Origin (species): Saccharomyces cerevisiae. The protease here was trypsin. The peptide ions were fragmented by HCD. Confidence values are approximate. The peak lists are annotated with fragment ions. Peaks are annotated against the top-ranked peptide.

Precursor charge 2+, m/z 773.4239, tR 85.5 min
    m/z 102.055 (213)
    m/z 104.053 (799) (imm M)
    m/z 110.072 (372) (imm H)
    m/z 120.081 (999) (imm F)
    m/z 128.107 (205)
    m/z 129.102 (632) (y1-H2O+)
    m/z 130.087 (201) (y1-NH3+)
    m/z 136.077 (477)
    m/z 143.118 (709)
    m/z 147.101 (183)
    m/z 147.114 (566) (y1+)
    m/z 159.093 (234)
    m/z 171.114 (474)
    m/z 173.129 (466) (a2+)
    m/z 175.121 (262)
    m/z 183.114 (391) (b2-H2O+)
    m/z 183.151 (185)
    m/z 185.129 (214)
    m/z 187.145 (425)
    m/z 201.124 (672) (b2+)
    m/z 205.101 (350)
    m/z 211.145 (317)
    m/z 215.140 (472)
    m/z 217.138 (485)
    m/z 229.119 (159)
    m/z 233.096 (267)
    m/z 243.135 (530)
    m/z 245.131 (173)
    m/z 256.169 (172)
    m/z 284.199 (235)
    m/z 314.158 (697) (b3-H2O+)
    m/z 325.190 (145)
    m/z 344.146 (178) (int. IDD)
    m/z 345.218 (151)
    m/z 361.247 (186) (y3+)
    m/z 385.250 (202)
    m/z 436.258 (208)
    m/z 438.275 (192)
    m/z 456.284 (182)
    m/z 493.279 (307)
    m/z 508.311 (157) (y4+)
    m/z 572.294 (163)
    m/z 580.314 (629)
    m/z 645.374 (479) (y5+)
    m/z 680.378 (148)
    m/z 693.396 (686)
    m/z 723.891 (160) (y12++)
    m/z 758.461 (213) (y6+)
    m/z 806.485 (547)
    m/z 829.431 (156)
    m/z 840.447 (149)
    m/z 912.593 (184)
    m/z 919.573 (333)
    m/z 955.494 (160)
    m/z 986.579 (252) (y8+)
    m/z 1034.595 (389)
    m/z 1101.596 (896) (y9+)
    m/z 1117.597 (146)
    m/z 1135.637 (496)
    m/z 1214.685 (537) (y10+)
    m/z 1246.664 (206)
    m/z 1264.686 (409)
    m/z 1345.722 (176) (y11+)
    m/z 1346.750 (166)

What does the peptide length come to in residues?
Number of residues: 13.

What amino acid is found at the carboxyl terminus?
Lysine (K).

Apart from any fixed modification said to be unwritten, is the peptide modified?
No, none.

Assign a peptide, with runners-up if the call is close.
VTMIDDLIHFTLK
How sure: 99%
Alternative assignments: -

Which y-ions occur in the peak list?
y1, y3, y4, y5, y6, y8, y9, y10, y11 and y12.

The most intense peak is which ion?
You are looking at imm F at m/z 120.081, which corresponds to the immonium ion of phenylalanine.

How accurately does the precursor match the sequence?
The calculated m/z equals 773.4209; accordingly, the error equals +3.9 ppm.